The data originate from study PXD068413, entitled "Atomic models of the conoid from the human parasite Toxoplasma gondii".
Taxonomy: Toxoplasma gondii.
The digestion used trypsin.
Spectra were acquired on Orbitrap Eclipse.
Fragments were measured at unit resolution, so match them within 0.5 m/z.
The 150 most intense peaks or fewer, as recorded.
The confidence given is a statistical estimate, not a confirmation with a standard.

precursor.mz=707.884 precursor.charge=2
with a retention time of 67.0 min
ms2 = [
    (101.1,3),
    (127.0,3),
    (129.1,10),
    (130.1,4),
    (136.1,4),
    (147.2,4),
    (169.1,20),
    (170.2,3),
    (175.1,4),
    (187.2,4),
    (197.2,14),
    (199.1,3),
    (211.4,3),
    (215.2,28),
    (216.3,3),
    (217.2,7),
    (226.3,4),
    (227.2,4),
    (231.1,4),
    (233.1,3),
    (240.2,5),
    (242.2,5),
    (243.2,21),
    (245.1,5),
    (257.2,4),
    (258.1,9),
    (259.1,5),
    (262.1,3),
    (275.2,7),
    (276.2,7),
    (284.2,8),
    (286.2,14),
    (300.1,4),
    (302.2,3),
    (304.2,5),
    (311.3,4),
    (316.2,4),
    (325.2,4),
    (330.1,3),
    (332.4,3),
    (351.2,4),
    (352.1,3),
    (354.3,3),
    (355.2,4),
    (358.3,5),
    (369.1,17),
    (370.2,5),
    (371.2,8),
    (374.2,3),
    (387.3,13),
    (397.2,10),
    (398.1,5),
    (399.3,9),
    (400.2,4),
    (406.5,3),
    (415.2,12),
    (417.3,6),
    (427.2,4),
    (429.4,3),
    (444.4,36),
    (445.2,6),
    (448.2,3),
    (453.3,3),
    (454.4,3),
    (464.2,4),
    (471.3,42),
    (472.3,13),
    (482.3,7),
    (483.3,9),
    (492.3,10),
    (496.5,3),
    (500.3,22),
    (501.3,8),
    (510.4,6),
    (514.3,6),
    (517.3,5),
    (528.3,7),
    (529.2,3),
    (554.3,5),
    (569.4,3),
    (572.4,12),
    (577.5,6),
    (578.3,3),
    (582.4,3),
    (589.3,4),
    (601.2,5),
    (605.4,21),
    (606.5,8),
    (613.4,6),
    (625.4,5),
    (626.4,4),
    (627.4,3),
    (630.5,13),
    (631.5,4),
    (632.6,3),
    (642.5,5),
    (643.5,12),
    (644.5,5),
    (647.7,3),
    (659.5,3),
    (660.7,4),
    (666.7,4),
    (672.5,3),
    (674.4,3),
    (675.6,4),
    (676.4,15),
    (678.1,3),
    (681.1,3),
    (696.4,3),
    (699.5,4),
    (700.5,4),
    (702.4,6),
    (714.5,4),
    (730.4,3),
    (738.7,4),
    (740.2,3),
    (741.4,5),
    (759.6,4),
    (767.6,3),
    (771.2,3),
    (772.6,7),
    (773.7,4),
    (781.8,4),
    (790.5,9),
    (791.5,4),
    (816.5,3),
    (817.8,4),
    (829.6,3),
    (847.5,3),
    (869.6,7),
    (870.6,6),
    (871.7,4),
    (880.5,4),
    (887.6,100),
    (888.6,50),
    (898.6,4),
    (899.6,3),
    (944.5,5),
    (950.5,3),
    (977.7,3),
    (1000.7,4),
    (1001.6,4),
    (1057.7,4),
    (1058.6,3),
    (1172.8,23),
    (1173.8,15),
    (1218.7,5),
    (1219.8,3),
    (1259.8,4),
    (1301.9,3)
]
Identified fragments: 129.1 -> y(1)-H2O | 147.2 -> y(1) | 215.2 -> a(2) | 243.2 -> b(2) | 371.2 -> a(3) | 387.3 -> y(8)²⁺ | 399.3 -> b(3) | 417.3 -> y(4) | 444.4 -> y(9)²⁺ | 500.3 -> a(4) | 510.4 -> b(4)-H2O | 528.3 -> b(4) | 529.2 -> b(4)+i | 625.4 -> b(5)-NH3 | 696.4 -> b(6)-NH3 | 887.6 -> y(9) | 888.6 -> y(9)+i | 1172.8 -> y(11) | 1173.8 -> y(11)+i
Leading candidate: IERENATAIQAAK
Estimated probability: 45%
Not ruled out: GGIGSRPC[+57.0215]EVRVK (prob. 20%); something else (prob. 35%)
Observed mass: 1413.753 Da